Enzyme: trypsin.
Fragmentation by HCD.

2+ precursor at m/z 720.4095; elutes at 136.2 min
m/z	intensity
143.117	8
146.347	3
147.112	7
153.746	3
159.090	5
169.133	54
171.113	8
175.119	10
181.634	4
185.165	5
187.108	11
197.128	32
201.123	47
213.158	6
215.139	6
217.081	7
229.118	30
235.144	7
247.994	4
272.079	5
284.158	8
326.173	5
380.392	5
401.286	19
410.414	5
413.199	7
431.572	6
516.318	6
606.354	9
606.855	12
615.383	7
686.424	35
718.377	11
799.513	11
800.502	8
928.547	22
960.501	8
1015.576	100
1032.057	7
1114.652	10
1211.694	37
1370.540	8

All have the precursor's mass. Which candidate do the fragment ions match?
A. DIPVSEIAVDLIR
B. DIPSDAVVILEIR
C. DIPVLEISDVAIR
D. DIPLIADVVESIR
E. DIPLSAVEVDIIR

Answer: A
In terms of matched b and y ions, the counts are 13 for A, 7 for B, 7 for C, 6 for D and 9 for E.

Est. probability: 99%
Assignments: 143.117 -> internal AV-CO, 169.133 -> internal PV-CO, 171.113 -> internal AV, 175.119 -> y1+, 187.108 -> internal VS, 197.128 -> internal PV, 201.123 -> a2+, 217.081 -> internal SE, 229.118 -> b2+, 284.158 -> internal PVS, 326.173 -> b3+, 401.286 -> y3+, 516.318 -> y4+, 606.354 -> y11++, 606.855 -> y11++ iso1, 615.383 -> y5+, 686.424 -> y6+, 799.513 -> y7+, 928.547 -> y8+, 1015.576 -> y9+, 1114.652 -> y10+, 1211.694 -> y11+